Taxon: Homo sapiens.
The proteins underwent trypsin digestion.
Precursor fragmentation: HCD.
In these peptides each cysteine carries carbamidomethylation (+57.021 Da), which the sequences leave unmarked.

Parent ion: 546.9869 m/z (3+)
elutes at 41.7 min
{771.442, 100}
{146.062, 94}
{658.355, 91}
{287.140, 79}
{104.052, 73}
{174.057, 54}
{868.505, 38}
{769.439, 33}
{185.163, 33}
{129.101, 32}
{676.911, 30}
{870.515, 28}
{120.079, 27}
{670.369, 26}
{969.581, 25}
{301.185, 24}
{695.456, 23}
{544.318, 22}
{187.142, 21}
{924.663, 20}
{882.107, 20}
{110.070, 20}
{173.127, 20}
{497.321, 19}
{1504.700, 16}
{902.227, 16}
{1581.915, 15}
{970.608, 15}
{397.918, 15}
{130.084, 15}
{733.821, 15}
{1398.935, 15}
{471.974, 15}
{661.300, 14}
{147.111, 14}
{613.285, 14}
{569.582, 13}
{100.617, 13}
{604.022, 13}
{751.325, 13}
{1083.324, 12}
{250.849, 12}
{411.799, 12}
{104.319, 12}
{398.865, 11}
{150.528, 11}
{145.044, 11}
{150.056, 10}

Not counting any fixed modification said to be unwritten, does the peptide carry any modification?
Yes, the following: acetylation on the N-terminus.

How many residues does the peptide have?
Peptide length = 14 residues.

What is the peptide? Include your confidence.
[Acetyl]-MIVQRVVLNSRPGK
Probability: 0.99
Not ruled out: nothing close

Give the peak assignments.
{"y7": 771.442, "a1": 146.062, "y6": 658.355, "b2": 287.140, "imm. M": 104.052, "b1": 174.057, "b7": 868.505, "b6": 769.439, "y1-H2O": 129.101, "y12(2+)": 676.911, "y8": 870.515, "b5": 670.369, "y9": 969.581, "y3": 301.185, "y5": 544.318, "int. IVQR": 497.321, "y1-NH3": 130.084, "y1": 147.111}

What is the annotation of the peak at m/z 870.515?
That's y8 at m/z 870.515, in other words the last 8 residues (VLNSRPGK), charge 1+.

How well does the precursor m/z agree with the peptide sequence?
Using the theoretical m/z of 546.9873, one obtains an error of -0.6 ppm.

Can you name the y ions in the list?
y1, y3, y5, y6, y7, y8, y9 and y12.